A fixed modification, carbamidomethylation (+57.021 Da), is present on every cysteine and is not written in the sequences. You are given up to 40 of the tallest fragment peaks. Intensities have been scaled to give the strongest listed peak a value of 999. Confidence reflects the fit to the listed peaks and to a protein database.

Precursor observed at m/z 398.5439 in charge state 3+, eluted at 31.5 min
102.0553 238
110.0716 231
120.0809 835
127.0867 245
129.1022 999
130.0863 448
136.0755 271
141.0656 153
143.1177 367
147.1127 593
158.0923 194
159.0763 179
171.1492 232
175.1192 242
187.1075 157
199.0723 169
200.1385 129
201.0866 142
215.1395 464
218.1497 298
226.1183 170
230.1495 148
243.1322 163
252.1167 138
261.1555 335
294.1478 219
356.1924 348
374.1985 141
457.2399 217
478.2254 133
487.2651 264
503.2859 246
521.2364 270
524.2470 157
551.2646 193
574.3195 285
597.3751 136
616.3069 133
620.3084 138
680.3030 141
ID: KGTSM[+15.9949]VAELNK
Confidence in the match: very strong, 99%
Molecular formula: C49H88N14O18S
Calculated monoisotopic mass: 1192.6122 Da
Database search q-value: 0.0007
Residues whose order the peaks leave open: K1-S4, E8-L9
Peak assignments: 129.1022 [y1-H2O+]; 147.1127 [y1+]; 130.0863 [y1-NH3+]; 356.1924 [b4-H2O+]; 261.1555 [y2+]; 574.3195 [y5+]; 521.2364 [b5+]; 503.2859 [y4+]; 102.0553 [imm(E)]; 457.2399 [b5-CH4SO+]; 374.1985 [b4+]; 620.3084 [b6+]; 252.1167 [b5-H2O++]

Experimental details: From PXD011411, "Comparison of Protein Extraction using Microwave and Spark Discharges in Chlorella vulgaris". Sample from Chlorella vulgaris. Experimental condition: material: whole cells; treatment: spark discharge; extract: pellet; time: directly processed. Protease for the digest: trypsin. Instrument = Q Exactive; fragmentation = HCD.